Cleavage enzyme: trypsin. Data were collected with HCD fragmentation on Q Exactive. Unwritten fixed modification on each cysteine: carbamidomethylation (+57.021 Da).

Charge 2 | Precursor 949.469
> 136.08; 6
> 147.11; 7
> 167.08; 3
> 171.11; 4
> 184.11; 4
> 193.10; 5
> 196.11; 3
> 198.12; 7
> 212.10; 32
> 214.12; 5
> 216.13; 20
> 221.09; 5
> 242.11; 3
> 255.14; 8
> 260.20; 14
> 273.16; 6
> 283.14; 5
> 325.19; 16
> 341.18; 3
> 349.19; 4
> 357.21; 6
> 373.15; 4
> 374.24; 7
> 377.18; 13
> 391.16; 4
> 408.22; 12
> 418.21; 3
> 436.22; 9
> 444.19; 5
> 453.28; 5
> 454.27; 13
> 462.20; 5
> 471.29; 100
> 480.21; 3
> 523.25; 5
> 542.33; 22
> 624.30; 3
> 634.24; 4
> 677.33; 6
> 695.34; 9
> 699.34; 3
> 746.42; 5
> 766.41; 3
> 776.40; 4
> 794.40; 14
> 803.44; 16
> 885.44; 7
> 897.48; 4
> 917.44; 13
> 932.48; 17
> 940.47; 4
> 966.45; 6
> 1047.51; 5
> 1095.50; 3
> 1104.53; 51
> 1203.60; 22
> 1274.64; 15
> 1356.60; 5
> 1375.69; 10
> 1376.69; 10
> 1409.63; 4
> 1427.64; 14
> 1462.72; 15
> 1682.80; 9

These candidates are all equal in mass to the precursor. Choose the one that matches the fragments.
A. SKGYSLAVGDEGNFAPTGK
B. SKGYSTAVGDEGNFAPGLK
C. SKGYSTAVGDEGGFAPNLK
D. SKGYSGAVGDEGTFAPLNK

Choice C, SKGYSTAVGDEGGFAPNLK. The b and y ion matches total 8 for A, 21 for B, 26 for C and 13 for D.

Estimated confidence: very high
Peak identities: 136.08 immonium Y, 147.11 y1, 171.11 int(AV), 184.11 int(PN-CO), 193.10 int(GY-CO), 198.12 b2-H2O, 212.10 int(PN), 216.13 b2, 221.09 int(GY), 255.14 b3-H2O, 260.20 y2, 273.16 b3, 283.14 int(APN), 325.19 int(PNL), 349.19 int(KGY), 357.21 y3-NH3, 374.24 y3, 391.16 int(EGGF), 408.22 a4, 418.21 b4-H2O, 436.22 b4, 453.28 y4-H2O, 454.27 y4-NH3, 471.29 y4, 523.25 b5, 542.33 y5, 624.30 b6, 677.33 b7-H2O, 695.34 b7, 746.42 y7, 766.41 a8, 776.40 b8-H2O, 794.40 b8, 803.44 y8, 932.48 y9, 940.47 p-H2O 2+, 966.45 b10, 1047.51 y10, 1095.50 b11, 1104.53 y11, 1203.60 y12, 1274.64 y13, 1356.60 b14, 1375.69 y14, 1376.69 y14 iso1, 1409.63 b15-H2O, 1427.64 b15, 1462.72 y15, 1682.80 y17